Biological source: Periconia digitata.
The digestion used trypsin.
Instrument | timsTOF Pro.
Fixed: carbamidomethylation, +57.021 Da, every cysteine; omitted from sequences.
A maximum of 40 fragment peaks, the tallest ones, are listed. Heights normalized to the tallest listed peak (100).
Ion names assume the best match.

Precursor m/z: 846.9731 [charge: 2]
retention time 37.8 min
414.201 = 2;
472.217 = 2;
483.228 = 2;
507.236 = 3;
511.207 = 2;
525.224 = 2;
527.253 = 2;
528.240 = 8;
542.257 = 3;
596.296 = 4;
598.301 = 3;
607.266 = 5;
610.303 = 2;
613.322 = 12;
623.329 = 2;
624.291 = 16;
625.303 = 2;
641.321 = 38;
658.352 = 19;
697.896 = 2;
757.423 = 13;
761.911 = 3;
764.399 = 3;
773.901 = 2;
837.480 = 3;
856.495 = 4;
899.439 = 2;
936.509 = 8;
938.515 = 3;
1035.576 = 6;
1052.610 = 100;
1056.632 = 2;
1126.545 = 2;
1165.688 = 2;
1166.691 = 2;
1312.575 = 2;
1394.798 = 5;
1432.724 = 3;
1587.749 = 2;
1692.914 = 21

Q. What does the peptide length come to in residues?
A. Residue count: 15.

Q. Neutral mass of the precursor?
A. Multiplying (m/z − 1.00728) by 2 gives a neutral mass of 1691.932 Da.

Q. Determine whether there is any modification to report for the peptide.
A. No, none.

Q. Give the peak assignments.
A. 658.352 y5+, 757.423 y6+, 856.495 y7+, 1052.610 y9+, 1165.688 y10+, 761.911 y13++, 414.201 b4+, 528.240 b5+, 641.321 b6+, 936.509 b9+, 1035.576 b10+, 511.207 b5-NH3+, 624.291 b6-NH3+, 1692.914 prec+, 1166.691 y10+ isotope

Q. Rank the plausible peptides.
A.
1. AVENNIPVVVPDWIK (confidence 90%)

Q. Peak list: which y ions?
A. y5, y6, y7, y9, y10 and y13.

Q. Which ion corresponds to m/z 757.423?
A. m/z 757.423, ion y6+, the last 6 residues (VPDWIK), charge 1+.

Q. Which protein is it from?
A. Chitin biosynthesis protein CHS5 (PDIGIT_LOCUS12456, A0A9W4UR74), residues 221 to 235.

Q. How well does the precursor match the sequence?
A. Calc. m/z 846.9696, error +4.1 ppm.